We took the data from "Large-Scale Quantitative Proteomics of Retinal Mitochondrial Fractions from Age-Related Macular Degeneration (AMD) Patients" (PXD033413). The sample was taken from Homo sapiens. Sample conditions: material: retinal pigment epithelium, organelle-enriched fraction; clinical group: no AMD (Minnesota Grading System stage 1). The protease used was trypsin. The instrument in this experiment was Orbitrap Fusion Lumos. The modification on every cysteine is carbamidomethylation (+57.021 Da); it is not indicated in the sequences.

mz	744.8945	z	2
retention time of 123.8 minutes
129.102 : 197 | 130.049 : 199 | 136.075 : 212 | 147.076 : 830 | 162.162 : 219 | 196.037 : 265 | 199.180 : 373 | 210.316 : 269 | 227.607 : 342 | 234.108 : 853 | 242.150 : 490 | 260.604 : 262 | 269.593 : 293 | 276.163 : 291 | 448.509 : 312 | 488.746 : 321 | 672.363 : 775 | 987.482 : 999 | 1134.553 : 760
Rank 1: LLQFWEPLGETR
Confidence in the match: 90%
Modified residues: none; Elemental formula: C70H105N17O19; Mass error: -1.9 ppm; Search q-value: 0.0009; Protein match: Xylosyltransferase 2 (XYLT2, Q9H1B5); Protein positions: 731-742; Measured neutral mass: 1487.774 Da
Identified fragments:
129.102 : 197 <?> | 130.049 : 199 <?> | 136.075 : 212 <?> | 147.076 : 830 <?> | 162.162 : 219 <?> | 196.037 : 265 <?> | 199.180 : 373 <a2> | 210.316 : 269 <?> | 227.607 : 342 <?> | 234.108 : 853 <?> | 242.150 : 490 <?> | 260.604 : 262 <?> | 269.593 : 293 <?> | 276.163 : 291 <y2> | 448.509 : 312 <?> | 488.746 : 321 <?> | 672.363 : 775 <y6> | 987.482 : 999 <y8> | 1134.553 : 760 <y9>